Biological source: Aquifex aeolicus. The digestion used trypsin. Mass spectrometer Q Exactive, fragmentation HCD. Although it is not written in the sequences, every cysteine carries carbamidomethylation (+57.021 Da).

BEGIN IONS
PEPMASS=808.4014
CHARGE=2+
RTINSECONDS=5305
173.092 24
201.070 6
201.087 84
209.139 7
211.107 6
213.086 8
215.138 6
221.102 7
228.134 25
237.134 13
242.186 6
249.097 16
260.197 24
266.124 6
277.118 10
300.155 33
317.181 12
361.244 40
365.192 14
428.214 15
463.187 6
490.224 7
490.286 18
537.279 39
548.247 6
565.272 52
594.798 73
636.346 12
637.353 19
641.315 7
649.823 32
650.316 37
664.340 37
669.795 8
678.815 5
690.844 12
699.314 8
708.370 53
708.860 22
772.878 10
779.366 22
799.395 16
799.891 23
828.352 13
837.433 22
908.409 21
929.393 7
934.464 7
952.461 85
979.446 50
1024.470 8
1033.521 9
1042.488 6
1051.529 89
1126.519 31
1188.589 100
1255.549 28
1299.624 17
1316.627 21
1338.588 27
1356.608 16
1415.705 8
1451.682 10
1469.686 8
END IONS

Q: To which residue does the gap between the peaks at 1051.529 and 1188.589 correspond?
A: Measured gap 137.060 versus residue mass 137.059: a match to histidine (H).

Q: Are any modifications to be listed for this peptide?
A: No reportable modification.

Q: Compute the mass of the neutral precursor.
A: Neutral mass = 2 × (m/z − 1.00728) = 1614.788 Da.

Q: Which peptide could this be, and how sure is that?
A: AEVQHVDEAFETLK
Confidence: 99%

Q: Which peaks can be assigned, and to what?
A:
173.09,a2
201.09,b2
209.14,internal HV-CO
215.14,internal TL
228.13,internal VQ
237.13,internal HV
242.19,y2-H2O
260.20,y2
266.12,internal QH
277.12,internal FE
300.16,b3
361.24,y3
365.19,internal VQH
428.21,b4
490.22,b9 2+
490.29,y4
537.28,a5
548.25,b5-NH3
565.27,b5
594.80,y10 2+
636.35,a6
637.35,y5
649.82,y11-H2O 2+
650.32,y11-NH3 2+
664.34,b6
669.80,b12-H2O 2+
772.88,y13 2+
779.37,b7
799.40,precursor-H2O 2+
799.89,precursor-NH3 2+
837.43,y7
908.41,b8
952.46,y8
979.45,b9
1033.52,y9-H2O
1051.53,y9
1126.52,b10
1188.59,y10
1255.55,b11
1299.62,y11-NH3
1338.59,b12-H2O
1356.61,b12
1415.71,y12
1451.68,b13-H2O
1469.69,b13

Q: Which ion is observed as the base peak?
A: At m/z 1188.589: y10, corresponding to the last 10 residues (HVDEAFETLK), charge 1+.

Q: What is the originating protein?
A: CoA-binding domain-containing protein (aq_1869, O67717), residues 2 to 15.

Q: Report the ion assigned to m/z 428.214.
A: The identity of the m/z 428.214 peak is b4: the first 4 residues (AEVQ), charge 1+.